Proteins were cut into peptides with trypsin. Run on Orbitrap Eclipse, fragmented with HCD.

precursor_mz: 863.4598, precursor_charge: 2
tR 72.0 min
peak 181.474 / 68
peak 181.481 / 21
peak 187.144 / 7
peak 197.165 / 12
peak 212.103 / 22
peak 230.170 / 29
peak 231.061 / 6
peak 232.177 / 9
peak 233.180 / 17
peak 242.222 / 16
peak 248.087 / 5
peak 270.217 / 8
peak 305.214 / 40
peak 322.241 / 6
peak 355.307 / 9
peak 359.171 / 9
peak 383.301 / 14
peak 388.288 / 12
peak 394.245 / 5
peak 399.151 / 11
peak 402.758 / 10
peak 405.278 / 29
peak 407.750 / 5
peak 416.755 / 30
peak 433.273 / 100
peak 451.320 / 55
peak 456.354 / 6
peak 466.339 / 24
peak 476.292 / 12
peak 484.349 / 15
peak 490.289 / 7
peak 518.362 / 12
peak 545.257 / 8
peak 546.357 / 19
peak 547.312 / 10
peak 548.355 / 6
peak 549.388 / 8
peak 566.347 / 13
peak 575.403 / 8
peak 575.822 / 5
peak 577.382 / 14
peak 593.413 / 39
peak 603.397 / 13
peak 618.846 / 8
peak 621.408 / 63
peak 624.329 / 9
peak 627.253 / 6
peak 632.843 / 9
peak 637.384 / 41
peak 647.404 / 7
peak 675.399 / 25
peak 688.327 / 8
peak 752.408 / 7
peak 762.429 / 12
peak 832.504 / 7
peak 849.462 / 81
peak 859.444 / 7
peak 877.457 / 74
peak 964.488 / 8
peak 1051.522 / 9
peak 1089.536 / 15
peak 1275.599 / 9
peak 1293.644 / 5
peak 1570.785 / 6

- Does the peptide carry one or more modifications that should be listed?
  Yes. What should be reported: a TMTpro tag on the N-terminus and a TMTpro tag on K10.

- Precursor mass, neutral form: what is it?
  Evaluating 2 × (m/z − 1.00728) gives 1724.905 Da.

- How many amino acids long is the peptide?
  The peptide is 10 residues long.

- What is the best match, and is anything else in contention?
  {"(tmtpro)-QIESDPDADK(tmtpro)": "99%"}

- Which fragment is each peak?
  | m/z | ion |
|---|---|
| 451.32 | y1 |
| 566.35 | y2 |
| 637.38 | y3 |
| 752.41 | y4 |
| 849.46 | y5 |
| 964.49 | y6 |
| 1051.52 | y7 |
| 1293.64 | y9 |
| 433.27 | b1 |
| 546.36 | b2 |
| 675.40 | b3 |
| 762.43 | b4 |
| 877.46 | b5 |
| 1089.54 | b7 |
| 1275.60 | b9 |
| 859.44 | b5-H2O |
| 405.28 | a1 |
| 518.36 | a2 |
| 647.40 | a3 |
| 399.15 | int(DPDA) |
| 305.21 | tag ion |

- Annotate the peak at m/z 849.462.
  m/z 849.462 is identified as y5, representing the last 5 residues (PDADK), charge 1+.

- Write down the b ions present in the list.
  b1, b2, b3, b4, b5, b7 and b9.

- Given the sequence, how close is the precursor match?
  The m/z calculates to 863.4612, so the error is -1.6 ppm.